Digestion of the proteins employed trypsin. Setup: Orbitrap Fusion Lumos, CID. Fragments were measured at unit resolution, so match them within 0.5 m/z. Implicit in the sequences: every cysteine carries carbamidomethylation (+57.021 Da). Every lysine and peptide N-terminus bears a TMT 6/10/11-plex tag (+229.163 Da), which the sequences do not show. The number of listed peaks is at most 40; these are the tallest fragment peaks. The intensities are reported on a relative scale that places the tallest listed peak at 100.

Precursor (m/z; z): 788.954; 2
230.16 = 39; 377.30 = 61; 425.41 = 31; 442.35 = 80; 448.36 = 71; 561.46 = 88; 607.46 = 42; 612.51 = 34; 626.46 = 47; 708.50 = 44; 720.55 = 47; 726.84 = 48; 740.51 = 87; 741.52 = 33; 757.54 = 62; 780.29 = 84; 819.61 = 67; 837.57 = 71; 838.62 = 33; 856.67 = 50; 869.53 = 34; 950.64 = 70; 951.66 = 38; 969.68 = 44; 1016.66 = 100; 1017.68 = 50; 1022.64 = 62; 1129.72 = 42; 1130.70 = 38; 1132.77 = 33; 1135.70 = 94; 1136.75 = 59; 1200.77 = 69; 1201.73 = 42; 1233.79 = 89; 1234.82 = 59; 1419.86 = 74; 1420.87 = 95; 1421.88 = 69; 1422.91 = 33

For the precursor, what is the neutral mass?
First m/z − 1.00728, then × 2: 1575.893 Da.

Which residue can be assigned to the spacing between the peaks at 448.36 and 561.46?
They sit 113.10 apart, and that matches leucine or isoleucine (L/I) (residue mass 113.08).

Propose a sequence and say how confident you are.
FALFEQGLPLGR, near certain

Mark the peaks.
1016.66 (y9), 1135.70 (b8), 561.46 (b3), 740.51 (y7), 780.29 (prec-H2O++), 442.35 (y4), 837.57 (b5), 448.36 (b2), 1200.77 (y11), 819.61 (b5-H2O), 1022.64 (b7), 377.30 (b1), 1136.75 (b8 M+1), 1017.68 (y9 M+1), 708.50 (b4), 1129.72 (y10), 1201.73 (y11 M+1), 1130.70 (y10 M+1), 869.53 (y8), 612.51 (y6), 741.52 (y7 M+1), 838.62 (b5 M+1)

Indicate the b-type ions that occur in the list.
b1, b2, b3, b4, b5, b7 and b8.

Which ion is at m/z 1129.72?
The m/z 1129.72 peak is y10, meaning the last 10 residues (LFEQGLPLGR), charge 1+.

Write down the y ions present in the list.
y4, y6, y7, y8, y9, y10 and y11.